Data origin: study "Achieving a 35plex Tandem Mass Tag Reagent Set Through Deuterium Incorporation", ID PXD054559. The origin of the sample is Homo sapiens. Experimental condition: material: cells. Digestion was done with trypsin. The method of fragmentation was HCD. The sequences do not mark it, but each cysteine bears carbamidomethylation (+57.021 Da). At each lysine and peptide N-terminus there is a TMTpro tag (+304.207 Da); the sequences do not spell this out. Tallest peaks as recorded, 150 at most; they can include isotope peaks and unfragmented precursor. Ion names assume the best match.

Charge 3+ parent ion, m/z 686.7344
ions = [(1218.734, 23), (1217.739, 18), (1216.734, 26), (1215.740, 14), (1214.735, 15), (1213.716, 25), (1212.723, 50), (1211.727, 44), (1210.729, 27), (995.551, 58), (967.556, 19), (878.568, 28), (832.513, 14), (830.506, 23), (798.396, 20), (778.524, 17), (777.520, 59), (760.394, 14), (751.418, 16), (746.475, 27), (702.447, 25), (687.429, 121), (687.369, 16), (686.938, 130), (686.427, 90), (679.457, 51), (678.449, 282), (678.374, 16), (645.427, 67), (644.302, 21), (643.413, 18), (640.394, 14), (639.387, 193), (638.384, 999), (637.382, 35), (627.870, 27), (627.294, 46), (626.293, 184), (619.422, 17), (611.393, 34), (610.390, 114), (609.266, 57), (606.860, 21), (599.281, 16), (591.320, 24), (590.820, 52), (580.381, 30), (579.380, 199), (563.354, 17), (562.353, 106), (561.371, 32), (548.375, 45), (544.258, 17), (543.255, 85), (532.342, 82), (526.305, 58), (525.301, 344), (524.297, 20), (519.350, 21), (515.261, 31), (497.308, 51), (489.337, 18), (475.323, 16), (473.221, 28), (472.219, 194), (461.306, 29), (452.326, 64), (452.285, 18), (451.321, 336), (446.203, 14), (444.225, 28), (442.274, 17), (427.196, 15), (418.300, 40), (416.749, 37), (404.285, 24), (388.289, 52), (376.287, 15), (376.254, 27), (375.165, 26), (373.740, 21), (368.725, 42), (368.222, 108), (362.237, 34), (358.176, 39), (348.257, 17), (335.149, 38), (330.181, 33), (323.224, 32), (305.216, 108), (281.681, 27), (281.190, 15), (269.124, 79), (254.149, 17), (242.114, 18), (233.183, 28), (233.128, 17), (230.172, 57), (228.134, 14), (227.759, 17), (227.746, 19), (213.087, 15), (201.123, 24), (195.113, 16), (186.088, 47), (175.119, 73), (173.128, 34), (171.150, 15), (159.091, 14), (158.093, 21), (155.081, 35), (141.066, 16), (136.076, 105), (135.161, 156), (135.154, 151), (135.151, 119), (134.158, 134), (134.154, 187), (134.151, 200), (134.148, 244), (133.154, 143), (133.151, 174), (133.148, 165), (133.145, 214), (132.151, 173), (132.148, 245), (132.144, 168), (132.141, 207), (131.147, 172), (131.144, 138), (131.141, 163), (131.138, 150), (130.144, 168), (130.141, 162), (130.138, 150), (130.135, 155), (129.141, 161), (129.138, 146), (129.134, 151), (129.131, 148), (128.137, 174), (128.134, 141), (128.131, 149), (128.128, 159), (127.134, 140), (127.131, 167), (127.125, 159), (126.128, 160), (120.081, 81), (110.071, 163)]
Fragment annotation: 126.13 (reporter), 127.13 (reporter), 127.13 (reporter), 127.13 (reporter), 128.13 (reporter), 128.13 (reporter), 128.13 (reporter), 128.14 (reporter), 129.13 (reporter), 129.13 (reporter), 129.14 (reporter), 129.14 (reporter), 130.14 (reporter), 130.14 (reporter), 130.14 (reporter), 130.14 (reporter), 131.14 (reporter), 131.14 (reporter), 131.14 (reporter), 131.15 (reporter), 132.14 (reporter), 132.14 (reporter), 132.15 (reporter), 132.15 (reporter), 133.15 (reporter), 133.15 (reporter), 133.15 (reporter), 133.15 (reporter), 134.15 (reporter), 134.15 (reporter), 134.15 (reporter), 134.16 (reporter), 135.15 (reporter), 135.15 (reporter), 135.16 (reporter), 136.08 (Y immonium), 158.09 (NA-CO internal), 173.13 (TV-CO internal), 186.09 (NA internal), 195.11 (PP internal), 201.12 (TV internal), 228.13 (VQ internal), 281.68 (y2-NH3++), 305.22 (intact tag), 358.18 (PPY internal), 362.24 (b1), 375.17 (PYN internal), 446.20 (PYNA internal), 451.32 (y1), 452.33 (y1 M+1), 472.22 (PPYN internal), 473.22 (PPYN internal M+1), 497.31 (a2), 525.30 (b2), 526.31 (b2 M+1), 543.26 (PPYNA internal), 544.26 (PPYNA internal M+1), 561.37 (y2-H2O), 562.35 (y2-NH3), 563.35 (y2-NH3 M+1), 579.38 (y2), 580.38 (y2 M+1), 610.39 (a3), 611.39 (a3 M+1), 638.38 (b3), 639.39 (b3 M+1), 640.39 (b3 M+2), 644.30 (PPYNAT internal), 678.45 (y3), 679.46 (y3 M+1), 777.52 (y4), 778.52 (y4 M+1), 878.57 (y5), 967.56 (a6), 995.55 (b6)
Putative peptide: GYIPPYNATVVQK - almost certain, 99%
PTMs: only the fixed ones
Elemental formula: C84[13C]14H154N18[15N]4O25
Precursor mass error: +0.3 ppm
Bonds covered: 9 of 12
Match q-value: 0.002
Observed mass: 2057.181 Da